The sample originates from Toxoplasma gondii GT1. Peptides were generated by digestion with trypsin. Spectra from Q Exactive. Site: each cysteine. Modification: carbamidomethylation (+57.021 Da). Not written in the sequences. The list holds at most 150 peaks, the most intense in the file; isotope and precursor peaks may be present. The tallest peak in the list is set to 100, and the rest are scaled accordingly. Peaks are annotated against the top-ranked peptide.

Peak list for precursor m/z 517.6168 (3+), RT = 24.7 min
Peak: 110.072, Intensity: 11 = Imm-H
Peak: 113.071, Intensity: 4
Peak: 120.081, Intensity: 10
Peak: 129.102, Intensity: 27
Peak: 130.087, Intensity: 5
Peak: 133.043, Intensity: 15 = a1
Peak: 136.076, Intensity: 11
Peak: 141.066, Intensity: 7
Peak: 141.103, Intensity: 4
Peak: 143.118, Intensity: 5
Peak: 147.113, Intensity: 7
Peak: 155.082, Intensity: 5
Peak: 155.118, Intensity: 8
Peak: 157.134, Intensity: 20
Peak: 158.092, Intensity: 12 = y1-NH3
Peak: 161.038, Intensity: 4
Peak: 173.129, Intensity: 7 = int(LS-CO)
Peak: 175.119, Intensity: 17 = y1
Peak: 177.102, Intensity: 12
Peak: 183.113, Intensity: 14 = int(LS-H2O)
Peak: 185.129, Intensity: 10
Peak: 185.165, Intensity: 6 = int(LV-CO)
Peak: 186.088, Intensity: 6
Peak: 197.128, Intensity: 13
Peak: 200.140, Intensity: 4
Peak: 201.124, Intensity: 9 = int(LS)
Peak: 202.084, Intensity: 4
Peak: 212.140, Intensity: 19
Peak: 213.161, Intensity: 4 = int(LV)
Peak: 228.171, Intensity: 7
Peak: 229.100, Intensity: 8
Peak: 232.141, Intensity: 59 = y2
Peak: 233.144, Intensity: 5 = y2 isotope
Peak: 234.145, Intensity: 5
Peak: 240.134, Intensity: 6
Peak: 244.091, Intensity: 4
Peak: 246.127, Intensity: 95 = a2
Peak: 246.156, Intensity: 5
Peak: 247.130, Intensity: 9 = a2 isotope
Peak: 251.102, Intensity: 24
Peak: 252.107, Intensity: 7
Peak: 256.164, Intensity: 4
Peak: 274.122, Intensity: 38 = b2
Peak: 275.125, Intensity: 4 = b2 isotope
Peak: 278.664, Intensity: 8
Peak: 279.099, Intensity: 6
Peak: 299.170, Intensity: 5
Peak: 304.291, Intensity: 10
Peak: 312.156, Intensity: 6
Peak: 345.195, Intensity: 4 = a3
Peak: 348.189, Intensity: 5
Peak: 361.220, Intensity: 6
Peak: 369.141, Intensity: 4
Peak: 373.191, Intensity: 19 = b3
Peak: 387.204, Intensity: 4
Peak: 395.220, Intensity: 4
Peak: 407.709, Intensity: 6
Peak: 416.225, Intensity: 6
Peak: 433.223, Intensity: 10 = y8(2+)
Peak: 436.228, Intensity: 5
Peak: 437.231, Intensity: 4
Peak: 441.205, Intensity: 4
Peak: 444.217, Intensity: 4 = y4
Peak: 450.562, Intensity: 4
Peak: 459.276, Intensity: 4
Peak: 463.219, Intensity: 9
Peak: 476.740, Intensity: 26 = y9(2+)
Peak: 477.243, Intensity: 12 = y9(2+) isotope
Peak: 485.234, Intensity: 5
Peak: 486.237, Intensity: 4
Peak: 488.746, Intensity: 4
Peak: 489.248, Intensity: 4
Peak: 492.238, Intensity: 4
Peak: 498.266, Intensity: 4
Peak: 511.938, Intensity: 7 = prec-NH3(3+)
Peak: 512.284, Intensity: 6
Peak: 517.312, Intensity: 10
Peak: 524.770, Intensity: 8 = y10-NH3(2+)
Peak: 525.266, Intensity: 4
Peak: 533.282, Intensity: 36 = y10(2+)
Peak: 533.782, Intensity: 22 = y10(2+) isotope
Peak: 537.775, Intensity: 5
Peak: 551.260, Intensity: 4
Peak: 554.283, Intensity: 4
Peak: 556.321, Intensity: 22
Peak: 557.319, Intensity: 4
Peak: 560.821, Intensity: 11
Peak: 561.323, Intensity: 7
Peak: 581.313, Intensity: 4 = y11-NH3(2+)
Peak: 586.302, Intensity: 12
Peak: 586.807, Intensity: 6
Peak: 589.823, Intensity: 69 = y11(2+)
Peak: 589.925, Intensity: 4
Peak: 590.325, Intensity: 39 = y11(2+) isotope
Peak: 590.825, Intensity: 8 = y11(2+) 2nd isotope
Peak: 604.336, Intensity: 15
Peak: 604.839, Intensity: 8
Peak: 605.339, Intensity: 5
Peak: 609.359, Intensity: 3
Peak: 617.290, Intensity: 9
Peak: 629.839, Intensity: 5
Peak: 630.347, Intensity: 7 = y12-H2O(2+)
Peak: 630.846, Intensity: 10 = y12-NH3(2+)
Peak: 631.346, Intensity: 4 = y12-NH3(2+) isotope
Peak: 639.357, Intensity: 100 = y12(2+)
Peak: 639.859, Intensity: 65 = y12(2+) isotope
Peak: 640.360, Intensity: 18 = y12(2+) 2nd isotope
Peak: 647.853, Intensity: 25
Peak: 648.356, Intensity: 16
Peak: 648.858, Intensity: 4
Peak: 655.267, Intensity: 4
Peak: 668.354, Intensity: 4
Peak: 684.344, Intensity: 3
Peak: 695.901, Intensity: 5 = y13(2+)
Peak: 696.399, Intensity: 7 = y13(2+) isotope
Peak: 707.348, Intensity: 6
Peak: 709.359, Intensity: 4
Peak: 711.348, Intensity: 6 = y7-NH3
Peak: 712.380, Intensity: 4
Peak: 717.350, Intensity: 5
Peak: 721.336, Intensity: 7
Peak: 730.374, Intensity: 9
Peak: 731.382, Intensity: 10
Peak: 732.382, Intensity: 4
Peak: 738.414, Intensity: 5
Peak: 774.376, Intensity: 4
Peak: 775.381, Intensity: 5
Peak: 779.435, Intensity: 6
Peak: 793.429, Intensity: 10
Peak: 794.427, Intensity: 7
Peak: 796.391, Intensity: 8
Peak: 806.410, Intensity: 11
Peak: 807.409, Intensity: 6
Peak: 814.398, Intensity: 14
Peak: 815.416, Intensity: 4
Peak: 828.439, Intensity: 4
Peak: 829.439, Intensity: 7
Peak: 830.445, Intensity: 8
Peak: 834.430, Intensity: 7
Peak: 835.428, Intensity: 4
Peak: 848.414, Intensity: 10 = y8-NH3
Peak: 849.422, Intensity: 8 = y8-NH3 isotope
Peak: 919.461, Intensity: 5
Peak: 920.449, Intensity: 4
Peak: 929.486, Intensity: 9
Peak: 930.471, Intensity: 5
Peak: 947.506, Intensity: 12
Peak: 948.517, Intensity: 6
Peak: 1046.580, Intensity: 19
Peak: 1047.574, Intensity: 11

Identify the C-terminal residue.
Arginine, written R.

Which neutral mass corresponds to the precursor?
1549.829 Da, which is the difference m/z − 1.00728 multiplied by 3.

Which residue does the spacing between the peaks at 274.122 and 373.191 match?
It works out to 99.069, which fits valine (V) (residue mass 99.068).

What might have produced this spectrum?
CLVLLSHAGRPDGR, strong, 90%

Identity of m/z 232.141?
The ion at m/z 232.141 is y2, corresponding to the last 2 residues (GR), charge 1+.

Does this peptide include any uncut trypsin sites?
Missed sites: 0.